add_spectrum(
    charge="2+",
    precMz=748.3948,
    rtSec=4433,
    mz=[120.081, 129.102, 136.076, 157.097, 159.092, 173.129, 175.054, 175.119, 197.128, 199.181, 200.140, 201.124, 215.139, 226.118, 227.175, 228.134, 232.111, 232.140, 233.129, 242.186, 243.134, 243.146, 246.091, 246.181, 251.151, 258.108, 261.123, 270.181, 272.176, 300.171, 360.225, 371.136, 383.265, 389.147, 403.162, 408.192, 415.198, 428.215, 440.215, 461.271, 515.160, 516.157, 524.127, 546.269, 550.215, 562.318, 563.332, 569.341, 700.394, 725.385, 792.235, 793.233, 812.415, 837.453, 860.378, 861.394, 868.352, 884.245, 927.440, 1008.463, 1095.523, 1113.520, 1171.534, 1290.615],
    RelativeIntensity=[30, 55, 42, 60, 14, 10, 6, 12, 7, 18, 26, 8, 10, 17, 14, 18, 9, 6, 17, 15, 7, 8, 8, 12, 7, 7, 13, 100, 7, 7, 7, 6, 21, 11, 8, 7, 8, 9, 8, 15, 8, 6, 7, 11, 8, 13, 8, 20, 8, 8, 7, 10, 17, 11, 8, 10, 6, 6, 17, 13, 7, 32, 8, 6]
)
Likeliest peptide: [Carbamyl]-LIIWDSYTTNKV
Confidence: 0.99
PTMs: carbamylation on the N-terminus | Calculated monoisotopic mass: 1494.7718 Da | Matched intensity: 57% | Cleavages seen: 10 of 11 | Observed mass: 1494.775 Da | Residues the ladder does not order: K11-V12
Peak assignments:
129.102 a1
136.076 immonium Y
157.097 b1
159.092 immonium W
199.181 int II-CO
227.175 int II
242.186 a2
243.146 int NK
246.181 y2
270.181 b2
272.176 int IW-CO
300.171 int IW
360.225 y3
371.136 int WDS-H2O
383.265 b3
389.147 int WDS
415.198 int IWD
461.271 y4
562.318 y5
569.341 b4
725.385 y6
812.415 y7
927.440 y8
1113.520 y9

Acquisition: Species: Homo sapiens. Sample conditions: clinical group: histologically normal; time: adult; material: monocytes; extract: basic reversed-phase peptide fractionation; method: basic reversed-phase fractionation, LTQ Orbitrap Elite; fraction: 02. Fragmentation used: HCD.